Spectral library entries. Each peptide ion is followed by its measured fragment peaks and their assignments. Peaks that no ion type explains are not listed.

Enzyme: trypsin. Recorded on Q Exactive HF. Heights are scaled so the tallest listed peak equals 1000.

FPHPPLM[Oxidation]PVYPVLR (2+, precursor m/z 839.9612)
649.37:1000 y_11++
1233.74:753 y_11-CH4SO+
617.37:677 y_11-CH4SO++
382.19:374 b_3+
1136.69:373 y_10-CH4SO+
843.51:339 y_7+
235.12:300 int PH
1297.74:291 y_11+
364.18:259 b_3-H2O+
717.90:237 y_12++
136.08:167 imm Y
1200.69:150 y_10+
120.08:133 imm F
175.12:131 y_1+
685.90:112 y_12-CH4SO++
1370.80:110 y_12-CH4SO+
926.55:99 y_8-CH4SO+
1039.64:76 y_9-CH4SO+
807.97:74 prec-CH4SO++
197.13:69 int PV
183.15:63 int PL-CO
455.23:59 int PPLM[Oxidation]
211.14:58 int PL
600.84:57 y_10++
484.32:49 y_4+
217.13:44 a_2+
207.12:39 int PH-CO
358.18:37 int PLM[Oxidation]
568.85:37 y_10-CH4SO++
479.24:36 b_4+
990.54:36 y_8+
1434.78:34 y_12+
647.39:34 y_5+
308.20:33 int PPL
Match probability: 99%